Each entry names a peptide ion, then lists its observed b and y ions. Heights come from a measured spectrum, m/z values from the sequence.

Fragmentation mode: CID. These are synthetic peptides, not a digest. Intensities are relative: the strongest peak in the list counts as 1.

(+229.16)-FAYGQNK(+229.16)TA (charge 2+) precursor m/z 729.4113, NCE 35
<pre>
377.239; 0.560 [b1]
448.276; 0.560 [b2]
541.296; 0.010 [y8++]
548.361; 0.160 [y3]
611.339; 0.480 [b3]
634.364; 1.000 [b7++]
662.403; 0.400 [y4]
668.361; 0.190 [b4]
684.887; 0.950 [b8++]
790.462; 0.110 [y5]
796.419; 0.170 [b5]
847.484; 0.720 [y6]
910.462; 0.120 [b6]
1010.547; 0.650 [y7]
1081.584; 0.680 [y8]
1267.720; 0.020 [b7]
</pre>

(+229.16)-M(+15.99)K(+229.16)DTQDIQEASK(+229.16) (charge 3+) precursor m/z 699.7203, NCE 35
<pre>
376.276; 0.083 [y1]
425.249; 0.250 [b3++]
463.308; 0.250 [y2]
534.345; 0.333 [y3]
539.802; 0.083 [b5++]
597.315; 1.000 [b6++]
653.857; 0.250 [b7++]
663.387; 0.500 [y4]
717.887; 0.250 [b8++]
782.408; 0.417 [b9++]
791.446; 0.250 [y5]
817.927; 0.167 [b10++]
861.443; 0.083 [b11++]
904.530; 0.500 [y6]
1248.663; 0.167 [y9]
</pre>

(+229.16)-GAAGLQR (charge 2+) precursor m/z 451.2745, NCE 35
<pre>
175.119; 0.340 [y1]
287.192; 0.040 [b1]
303.178; 0.060 [y2]
308.182; 0.010 [y6++]
358.229; 0.080 [b2]
416.262; 0.020 [y3]
429.266; 1.000 [b3]
473.283; 0.060 [y4]
486.287; 0.430 [b4]
544.320; 0.080 [y5]
599.371; 0.490 [b5]
615.357; 0.060 [y6]
727.430; 0.430 [b6]
</pre>

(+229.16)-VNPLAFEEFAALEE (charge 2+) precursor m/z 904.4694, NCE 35
<pre>
277.103; 0.053 [y2]
390.187; 0.211 [y3]
443.282; 0.105 [b2]
461.224; 0.211 [y4]
532.261; 0.211 [y5]
653.418; 0.211 [b4]
679.330; 0.158 [y6]
724.456; 0.895 [b5]
808.372; 0.211 [y7]
871.524; 1.000 [b6]
937.415; 0.526 [y8]
1000.567; 0.316 [b7]
1084.483; 0.474 [y9]
1129.609; 0.474 [b8]
1155.520; 0.158 [y10]
1276.677; 0.526 [b9]
1347.715; 0.790 [b10]
1365.657; 0.105 [y12]
1418.752; 0.895 [b11]
1479.700; 0.053 [y13]
1531.836; 0.474 [b12]
</pre>

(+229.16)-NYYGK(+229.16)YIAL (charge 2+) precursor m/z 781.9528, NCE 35
<pre>
316.223; 0.010 [y3]
344.213; 0.070 [b1]
479.286; 0.050 [y4]
507.276; 0.080 [b2]
528.818; 0.030 [y7++]
542.813; 0.100 [b5++]
610.350; 0.150 [y8++]
624.345; 0.640 [b6++]
670.340; 0.070 [b3]
680.887; 1.000 [b7++]
716.405; 0.880 [b8++]
727.361; 0.030 [b4]
836.544; 0.020 [y5]
893.566; 0.090 [y6]
1056.629; 0.100 [y7]
1219.692; 0.060 [y8]
</pre>

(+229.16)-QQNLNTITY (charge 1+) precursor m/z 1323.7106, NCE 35
<pre>
486.287; 0.070 [b2]
600.330; 0.170 [b3]
713.414; 0.240 [b4]
827.457; 0.380 [b5]
928.505; 0.620 [b6]
1041.589; 1.000 [b7]
1142.637; 0.630 [b8]
</pre>

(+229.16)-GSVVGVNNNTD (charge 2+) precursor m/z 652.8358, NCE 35
<pre>
235.092; 0.042 [y2]
349.135; 0.028 [y3]
374.224; 0.014 [b2]
463.178; 0.042 [y4]
473.292; 0.296 [b3]
572.361; 0.451 [b4]
577.221; 0.789 [y5]
629.382; 0.056 [b5]
676.290; 0.014 [y6]
728.450; 1.000 [b6]
733.311; 0.310 [y7]
832.380; 0.282 [y8]
842.493; 0.085 [b7]
956.536; 0.056 [b8]
1018.480; 0.014 [y10]
1070.579; 0.099 [b9]
</pre>